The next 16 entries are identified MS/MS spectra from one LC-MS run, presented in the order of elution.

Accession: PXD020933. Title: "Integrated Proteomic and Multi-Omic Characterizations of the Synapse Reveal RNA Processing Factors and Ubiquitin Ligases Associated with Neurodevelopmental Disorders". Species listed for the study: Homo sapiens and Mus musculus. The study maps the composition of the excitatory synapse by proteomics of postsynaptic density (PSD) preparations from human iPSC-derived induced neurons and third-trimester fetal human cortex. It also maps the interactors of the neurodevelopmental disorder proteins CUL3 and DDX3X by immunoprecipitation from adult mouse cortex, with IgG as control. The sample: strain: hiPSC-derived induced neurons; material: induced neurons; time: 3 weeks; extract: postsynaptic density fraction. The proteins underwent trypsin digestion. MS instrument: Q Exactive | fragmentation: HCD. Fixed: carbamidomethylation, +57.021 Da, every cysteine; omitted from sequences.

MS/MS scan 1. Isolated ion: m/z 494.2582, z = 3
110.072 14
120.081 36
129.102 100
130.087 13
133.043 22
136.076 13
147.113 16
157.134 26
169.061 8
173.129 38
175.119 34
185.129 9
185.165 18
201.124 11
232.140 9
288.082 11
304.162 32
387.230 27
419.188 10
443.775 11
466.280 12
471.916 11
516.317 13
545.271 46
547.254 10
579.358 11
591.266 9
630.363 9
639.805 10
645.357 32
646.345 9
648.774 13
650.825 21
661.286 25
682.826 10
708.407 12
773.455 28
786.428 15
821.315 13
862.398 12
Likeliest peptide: GQCKDALEIYKR
Estimated probability: 90%
Precursor neutral mass: 1479.753 Da
Fragment annotation: 175.119 is y1 | 133.043 is Imm-C(cam) | 136.076 is Imm-Y | 466.280 is y3 | 708.407 is y5 | 579.358 is y4 | 169.061 is b2-NH3

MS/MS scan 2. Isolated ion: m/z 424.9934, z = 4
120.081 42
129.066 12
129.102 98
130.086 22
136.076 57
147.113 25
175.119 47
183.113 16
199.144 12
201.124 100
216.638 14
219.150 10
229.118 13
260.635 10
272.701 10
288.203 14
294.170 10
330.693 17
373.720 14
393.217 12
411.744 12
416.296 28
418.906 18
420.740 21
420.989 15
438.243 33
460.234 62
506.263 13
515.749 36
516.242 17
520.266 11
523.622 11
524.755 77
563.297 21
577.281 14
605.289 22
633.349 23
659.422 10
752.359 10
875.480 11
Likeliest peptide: HRPELIEYDKLRK
Estimated probability: 99%
Precursor neutral mass: 1695.944 Da
Fragment annotation: 129.102 is y1-H2O | 136.076 is Imm-Y | 438.243 is b7^2+ | 416.296 is y3 | 147.113 is y1 | 633.349 is b5 | 130.086 is y1-NH3 | 420.740 is precursor-NH3^4+ | 420.989 is precursor-NH3^4+ M+1 | 577.281 is b9^2+ | 373.720 is b6^2+ | 411.744 is y6^2+ | 520.266 is b4 | 875.480 is b7 | 260.635 is b4^2+ | 294.170 is b2 | 272.701 is y4^2+ | 659.422 is y5

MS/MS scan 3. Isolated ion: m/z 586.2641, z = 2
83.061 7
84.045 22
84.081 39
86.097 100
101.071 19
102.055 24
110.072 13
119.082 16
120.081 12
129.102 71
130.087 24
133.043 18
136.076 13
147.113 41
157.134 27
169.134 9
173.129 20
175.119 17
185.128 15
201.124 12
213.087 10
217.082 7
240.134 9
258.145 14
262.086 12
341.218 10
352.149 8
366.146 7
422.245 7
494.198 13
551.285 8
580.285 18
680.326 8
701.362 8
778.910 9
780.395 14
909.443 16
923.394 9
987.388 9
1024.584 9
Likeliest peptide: LACM(ox)EEFQK
Estimated probability: 90%
Precursor neutral mass: 1170.514 Da
Fragment annotation: 86.097 is Imm-L/I | 129.102 is y1-H2O | 147.113 is y1 | 84.081 is Imm-K-NH3 | 157.134 is a2 | 130.087 is y1-NH3 | 102.055 is Imm-E | 84.045 is Imm-E-H2O | 101.071 is Imm-Q | 133.043 is Imm-C(cam) | 185.128 is b2 | 258.145 is y2-NH3 | 494.198 is y7^2+ | 120.081 is Imm-F | 923.394 is y7-CH4SO | 987.388 is y7 | 680.326 is y5 | 551.285 is y4 | 422.245 is y3

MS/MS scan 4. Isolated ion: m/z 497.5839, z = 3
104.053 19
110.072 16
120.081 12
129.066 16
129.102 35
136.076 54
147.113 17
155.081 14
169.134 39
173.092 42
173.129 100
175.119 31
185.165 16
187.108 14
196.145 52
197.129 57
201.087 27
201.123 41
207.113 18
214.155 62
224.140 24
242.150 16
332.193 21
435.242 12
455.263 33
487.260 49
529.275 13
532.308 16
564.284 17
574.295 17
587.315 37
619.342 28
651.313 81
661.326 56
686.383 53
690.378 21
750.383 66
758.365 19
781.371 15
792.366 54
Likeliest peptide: AEPVSSTEASSLGQK
Estimated probability: 90%
Protein's organism: Homo sapiens
Precursor neutral mass: 1489.730 Da
Fragment annotation: 173.092 is a2 | 129.102 is y1-H2O | 619.342 is y6 | 201.087 is b2 | 690.378 is y7 | 332.193 is y3 | 147.113 is y1 | 532.308 is y5

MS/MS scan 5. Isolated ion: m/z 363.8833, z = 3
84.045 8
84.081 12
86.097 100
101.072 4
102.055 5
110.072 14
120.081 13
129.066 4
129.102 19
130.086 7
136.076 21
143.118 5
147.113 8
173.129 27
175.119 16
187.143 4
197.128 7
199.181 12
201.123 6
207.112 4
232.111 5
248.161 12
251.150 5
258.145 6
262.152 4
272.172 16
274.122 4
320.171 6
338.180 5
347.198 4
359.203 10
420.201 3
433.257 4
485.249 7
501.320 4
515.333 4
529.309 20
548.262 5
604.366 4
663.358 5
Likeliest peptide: LLCVIKDTK
Estimated probability: 90%
Precursor neutral mass: 1088.628 Da
Fragment annotation: 86.097 is Imm-L/I | 129.102 is y1-H2O | 84.081 is Imm-K-NH3 | 248.161 is y2 | 199.181 is a2 | 147.113 is y1 | 130.086 is y1-NH3 | 604.366 is y5

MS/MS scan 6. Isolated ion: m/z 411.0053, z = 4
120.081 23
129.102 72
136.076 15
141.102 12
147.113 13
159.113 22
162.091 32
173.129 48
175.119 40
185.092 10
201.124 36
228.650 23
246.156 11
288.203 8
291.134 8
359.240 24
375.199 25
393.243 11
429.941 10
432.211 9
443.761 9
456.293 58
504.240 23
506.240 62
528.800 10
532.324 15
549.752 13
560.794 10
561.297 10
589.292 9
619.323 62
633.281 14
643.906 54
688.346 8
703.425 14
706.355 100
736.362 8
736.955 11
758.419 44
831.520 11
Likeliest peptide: APSVPARPLPAKPALR
Estimated probability: 90%
Protein's organism: Homo sapiens
Precursor neutral mass: 1639.992 Da
Fragment annotation: 456.293 is y4 | 643.906 is y12^2+ | 175.119 is y1 | 359.240 is y3 | 228.650 is y4^2+ | 141.102 is a2 | 736.955 is y14^2+ | 393.243 is y15^4+ | 288.203 is y2

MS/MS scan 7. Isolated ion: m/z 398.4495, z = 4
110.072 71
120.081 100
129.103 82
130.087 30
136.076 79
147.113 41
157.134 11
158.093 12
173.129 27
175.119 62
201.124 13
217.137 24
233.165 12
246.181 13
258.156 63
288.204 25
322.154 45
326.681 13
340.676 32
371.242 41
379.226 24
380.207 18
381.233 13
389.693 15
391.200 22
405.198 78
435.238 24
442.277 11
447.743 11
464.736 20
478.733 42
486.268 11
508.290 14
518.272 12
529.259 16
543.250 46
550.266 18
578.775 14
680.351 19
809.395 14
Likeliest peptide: SRLGEHEFEALM(ox)R
Estimated probability: 99%
Precursor neutral mass: 1589.769 Da
Fragment annotation: 120.081 is Imm-F | 405.198 is b7^2+ | 110.072 is Imm-H | 258.156 is y2-CH4SO | 175.119 is y1 | 543.250 is b9^2+ | 322.154 is y2 | 478.733 is b8^2+ | 371.242 is y3-CH4SO | 340.676 is b6^2+ | 435.238 is y3 | 680.351 is b6 | 809.395 is b7 | 578.775 is b10^2+ | 158.093 is y1-NH3 | 442.277 is y4-CH4SO

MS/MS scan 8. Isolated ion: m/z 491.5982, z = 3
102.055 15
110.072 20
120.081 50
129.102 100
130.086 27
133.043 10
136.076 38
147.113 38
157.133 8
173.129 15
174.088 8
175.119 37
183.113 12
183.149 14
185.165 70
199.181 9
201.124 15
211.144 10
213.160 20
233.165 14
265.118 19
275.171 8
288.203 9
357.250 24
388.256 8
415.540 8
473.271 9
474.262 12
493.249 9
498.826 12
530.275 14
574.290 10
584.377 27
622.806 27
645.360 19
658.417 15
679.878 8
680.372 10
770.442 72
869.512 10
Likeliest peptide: NSDCPLKTSIPIK
Estimated probability: 90%
Protein's organism: Homo sapiens
Precursor neutral mass: 1471.773 Da
Fragment annotation: 129.102 is y1-H2O | 147.113 is y1 | 130.086 is y1-NH3 | 357.250 is y3 | 658.417 is y6 | 498.826 is y9^2+ | 133.043 is Imm-C(cam) | 679.878 is y12^2+ | 174.088 is a2

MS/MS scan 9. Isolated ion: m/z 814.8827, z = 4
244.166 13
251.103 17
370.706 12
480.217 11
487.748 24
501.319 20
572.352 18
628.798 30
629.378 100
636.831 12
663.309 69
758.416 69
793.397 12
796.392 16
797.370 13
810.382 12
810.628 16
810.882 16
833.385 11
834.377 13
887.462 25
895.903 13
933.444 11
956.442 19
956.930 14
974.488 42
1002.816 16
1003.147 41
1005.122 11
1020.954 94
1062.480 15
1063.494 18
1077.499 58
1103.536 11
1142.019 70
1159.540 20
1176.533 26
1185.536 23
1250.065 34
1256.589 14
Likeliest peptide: SYTETETESRERAEELELESEEGATRPK
Estimated probability: 90%
Protein's organism: Homo sapiens
Precursor neutral mass: 3255.502 Da
Fragment annotation: 629.378 is y6 | 1020.954 is b17^2+ | 1142.019 is b19^2+ | 758.416 is y7 | 1077.499 is b18^2+ | 974.488 is y9 | 1003.147 is y26^3+ M+1 | 1250.065 is b21^2+ | 1176.533 is b20-H2O^2+ | 887.462 is y8 | 487.748 is y9^2+ | 1185.536 is b20^2+ | 501.319 is y4 | 956.442 is b16^2+ | 572.352 is y5 | 251.103 is b2 | 810.882 is precursor-NH3^4+ M+1 | 1002.816 is y26^3+ | 810.628 is precursor-NH3^4+ | 244.166 is y2 | 370.706 is y7-H2O^2+ | 810.382 is precursor-H2O^4+ | 1103.536 is y10 | 1005.122 is b26^3+

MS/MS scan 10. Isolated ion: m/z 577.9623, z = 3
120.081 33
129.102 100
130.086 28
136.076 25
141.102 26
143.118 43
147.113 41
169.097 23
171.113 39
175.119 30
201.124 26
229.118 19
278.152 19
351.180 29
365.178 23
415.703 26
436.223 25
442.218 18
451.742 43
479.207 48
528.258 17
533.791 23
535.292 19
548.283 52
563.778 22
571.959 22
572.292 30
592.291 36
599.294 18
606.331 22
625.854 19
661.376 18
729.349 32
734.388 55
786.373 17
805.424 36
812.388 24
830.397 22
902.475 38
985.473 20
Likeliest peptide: TEFTLRGFSSAKEMK
Estimated probability: 99%
Protein's organism: Mus musculus
Precursor neutral mass: 1730.865 Da
Fragment annotation: 129.102 is y1-H2O | 479.207 is b4 | 147.113 is y1 | 805.424 is b7 | 592.291 is b5 | 120.081 is Imm-F | 572.292 is precursor-NH3^3+ | 130.086 is y1-NH3 | 563.778 is b10^2+ | 571.959 is precursor-H2O^3+ | 606.331 is y5 | 535.292 is y4 | 278.152 is y2 | 599.294 is b11^2+

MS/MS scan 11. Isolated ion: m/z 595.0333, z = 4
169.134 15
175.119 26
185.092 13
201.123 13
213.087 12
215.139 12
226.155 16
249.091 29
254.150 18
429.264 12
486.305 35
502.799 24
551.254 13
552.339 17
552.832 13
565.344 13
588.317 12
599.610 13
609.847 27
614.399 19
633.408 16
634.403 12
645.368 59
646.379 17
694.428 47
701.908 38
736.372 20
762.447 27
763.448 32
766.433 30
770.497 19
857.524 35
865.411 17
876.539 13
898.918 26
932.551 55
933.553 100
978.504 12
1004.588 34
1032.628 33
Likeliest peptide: CGILHPGEDFLCLEGKDFNR
Estimated probability: 90%
Precursor neutral mass: 2376.104 Da
Fragment annotation: 175.119 is y1 | 898.918 is y15^2+ | 736.372 is y6 | 865.411 is y7 | 551.254 is y4 | 599.610 is y15^3+ | 978.504 is y8

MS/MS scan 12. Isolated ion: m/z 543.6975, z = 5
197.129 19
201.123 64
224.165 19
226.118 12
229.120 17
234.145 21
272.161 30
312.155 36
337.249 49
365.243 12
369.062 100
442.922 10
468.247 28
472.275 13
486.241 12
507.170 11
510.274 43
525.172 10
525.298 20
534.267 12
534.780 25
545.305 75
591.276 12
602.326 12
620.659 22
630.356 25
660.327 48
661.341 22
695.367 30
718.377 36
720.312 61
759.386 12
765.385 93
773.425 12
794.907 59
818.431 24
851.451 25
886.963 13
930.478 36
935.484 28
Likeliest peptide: SLSALGNVISALAEGTKTHVPYRDSK
Estimated probability: 90%
Precursor neutral mass: 2713.451 Da
Fragment annotation: 765.385 is y6 | 201.123 is b2 | 794.907 is y14^2+ | 930.478 is y17^2+ | 272.161 is internal LSA | 851.451 is y15^2+ | 620.659 is y17^3+ | 234.145 is y2 | 472.275 is b5 | 886.963 is y16^2+ | 759.386 is y13^2+

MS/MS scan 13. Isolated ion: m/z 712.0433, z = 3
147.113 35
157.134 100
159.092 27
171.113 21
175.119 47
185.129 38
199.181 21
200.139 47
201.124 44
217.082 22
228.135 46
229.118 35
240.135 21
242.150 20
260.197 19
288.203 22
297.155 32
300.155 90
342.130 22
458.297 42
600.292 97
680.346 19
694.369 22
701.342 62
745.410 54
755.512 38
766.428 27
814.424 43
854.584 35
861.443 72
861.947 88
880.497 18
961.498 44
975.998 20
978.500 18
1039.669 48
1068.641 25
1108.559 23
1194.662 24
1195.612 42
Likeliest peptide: AIDLPDESVSVQKDFMVLK
Estimated probability: 90%
Protein's organism: Homo sapiens
Precursor neutral mass: 2133.108 Da
Fragment annotation: 157.134 is a2 | 300.155 is b3 | 861.947 is y15^2+ M+1 | 861.443 is y15^2+ | 185.129 is b2 | 147.113 is y1 | 1194.662 is y10 | 1108.559 is b11-H2O | 342.130 is internal PDE | 260.197 is y2 | 880.497 is y7

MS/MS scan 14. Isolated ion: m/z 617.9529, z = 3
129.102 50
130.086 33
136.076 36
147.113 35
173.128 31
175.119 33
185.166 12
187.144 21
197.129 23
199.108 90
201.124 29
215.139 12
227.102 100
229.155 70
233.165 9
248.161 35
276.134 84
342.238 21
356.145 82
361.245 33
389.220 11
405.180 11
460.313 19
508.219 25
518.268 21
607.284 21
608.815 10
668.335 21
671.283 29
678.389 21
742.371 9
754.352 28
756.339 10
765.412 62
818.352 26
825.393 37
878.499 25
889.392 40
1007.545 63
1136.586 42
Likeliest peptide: TVGM(ox)LSNMIAFYDM(ox)AR
Estimated probability: 95%
Protein's organism: Homo sapiens
Precursor neutral mass: 1850.837 Da
Fragment annotation: 889.392 is y7 | 825.393 is y7-CH4SO | 136.076 is Imm-Y | 175.119 is y1 | 173.128 is a2 | 201.124 is b2 | 671.283 is y5 | 754.352 is y6-CH4SO | 818.352 is y6 | 508.219 is y4 | 518.268 is b5 | 607.284 is y5-CH4SO | 405.180 is b4

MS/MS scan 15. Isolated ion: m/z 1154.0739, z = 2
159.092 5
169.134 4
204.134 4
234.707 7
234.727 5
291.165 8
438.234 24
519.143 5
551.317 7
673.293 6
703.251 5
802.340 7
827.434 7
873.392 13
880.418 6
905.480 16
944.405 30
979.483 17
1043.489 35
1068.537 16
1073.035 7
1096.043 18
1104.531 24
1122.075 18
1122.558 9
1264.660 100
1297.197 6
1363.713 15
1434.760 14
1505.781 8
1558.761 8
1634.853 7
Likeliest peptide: VPM(ox)GSGQEAAVPVTWTEIFSGK
Estimated probability: 99%
Protein's organism: Homo sapiens
Precursor neutral mass: 2306.133 Da
Fragment annotation: 1264.660 is y11 | 1043.489 is b11 | 944.405 is b10 | 1104.531 is y21^2+ | 438.234 is y4 | 1122.075 is precursor-CH4SO^2+ | 979.483 is b11-CH4SO | 1068.537 is y9 | 1363.713 is y12 | 1434.760 is y13 | 873.392 is b9 | 291.165 is y3 | 1505.781 is y14 | 802.340 is b8 | 551.317 is y5 | 1634.853 is y15 | 880.418 is b10-CH4SO | 673.293 is b7 | 159.092 is Imm-W | 204.134 is y2 | 169.134 is a2

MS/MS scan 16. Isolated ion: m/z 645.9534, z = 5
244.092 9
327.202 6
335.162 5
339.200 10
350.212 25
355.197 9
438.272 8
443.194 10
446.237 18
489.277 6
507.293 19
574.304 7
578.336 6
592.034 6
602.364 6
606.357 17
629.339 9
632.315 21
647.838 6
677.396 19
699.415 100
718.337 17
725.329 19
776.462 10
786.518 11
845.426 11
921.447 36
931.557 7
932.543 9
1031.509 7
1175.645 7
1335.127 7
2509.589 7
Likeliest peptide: VAPAPAAVVPPTGPGM(ox)APVPTGVFTDIPISNIR
Estimated probability: 90%
Protein's organism: Homo sapiens
Precursor neutral mass: 3224.731 Da
Fragment annotation: 699.415 is y6 | 350.212 is y6^2+ | 507.293 is b6 | 677.396 is b8 | 776.462 is b9 | 339.200 is b4 | 629.339 is y11-NH3^2+ | 355.197 is internal VPTG | 438.272 is internal PAAVV | 1175.645 is y10 | 489.277 is y4 | 578.336 is b7 | 602.364 is y5